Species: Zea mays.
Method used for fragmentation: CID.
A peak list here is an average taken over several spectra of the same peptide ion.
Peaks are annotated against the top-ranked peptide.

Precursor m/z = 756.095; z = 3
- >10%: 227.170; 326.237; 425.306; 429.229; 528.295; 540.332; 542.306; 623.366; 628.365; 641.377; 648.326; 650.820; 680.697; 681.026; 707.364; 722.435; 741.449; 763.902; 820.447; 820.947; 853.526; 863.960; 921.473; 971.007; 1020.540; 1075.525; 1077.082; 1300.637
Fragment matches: {"648.326": "y5+", "1075.525": "y9+", "1300.637": "y12+", "650.820": "y12++", "707.364": "y13++", "763.902": "y14++", "820.447": "y15++", "863.960": "y16++", "921.473": "y17++", "971.007": "y18++", "1020.540": "y19++", "680.697": "y19+++", "1077.082": "y20++", "227.170": "b2+", "326.237": "b3+", "425.306": "b4+", "540.332": "b5+", "853.526": "b8+", "722.435": "b7-H2O+", "429.229": "int. DSLL", "681.026": "y19+++ M+1", "820.947": "y15++ M+1"}
Proposed sequence: LLVVDSLLLPGAPSKDPEFQK 0.99
Chemical formula: C105H172N24O31